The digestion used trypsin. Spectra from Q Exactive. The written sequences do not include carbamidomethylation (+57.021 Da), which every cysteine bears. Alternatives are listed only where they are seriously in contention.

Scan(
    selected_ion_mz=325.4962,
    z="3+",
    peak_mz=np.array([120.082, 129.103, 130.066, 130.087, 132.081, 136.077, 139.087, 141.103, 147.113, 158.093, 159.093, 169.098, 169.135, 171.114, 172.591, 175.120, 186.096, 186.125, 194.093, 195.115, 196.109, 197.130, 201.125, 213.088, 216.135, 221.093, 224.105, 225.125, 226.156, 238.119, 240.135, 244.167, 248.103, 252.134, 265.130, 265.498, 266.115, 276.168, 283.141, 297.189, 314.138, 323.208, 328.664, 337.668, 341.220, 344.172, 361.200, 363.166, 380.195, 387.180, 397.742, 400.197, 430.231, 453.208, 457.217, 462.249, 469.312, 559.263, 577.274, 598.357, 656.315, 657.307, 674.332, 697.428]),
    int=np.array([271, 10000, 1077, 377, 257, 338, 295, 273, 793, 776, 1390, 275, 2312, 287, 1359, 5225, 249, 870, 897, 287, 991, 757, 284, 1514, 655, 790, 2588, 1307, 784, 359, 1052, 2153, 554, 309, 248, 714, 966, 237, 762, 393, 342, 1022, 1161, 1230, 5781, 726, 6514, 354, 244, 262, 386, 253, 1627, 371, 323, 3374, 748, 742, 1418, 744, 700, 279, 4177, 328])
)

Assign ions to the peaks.
y1+ (175.120); y2+ (361.200); y3+ (462.249); y4+ (577.274); y5+ (674.332); y5++ (337.668); y7++ (430.231); y1-NH3+ (158.093); y2-NH3+ (344.172); y2-NH3++ (172.591); y4-H2O+ (559.263); y5-H2O+ (656.315); y5-NH3+ (657.307); y5-H2O++ (328.664); b3-H2O+ (283.141); b4-H2O+ (380.195); internal GK (186.125); internal PD (213.088); internal KP (226.156); internal PDT (314.138); Imm-W (159.093)

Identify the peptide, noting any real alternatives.
DGKPDTWR
Match probability: 99%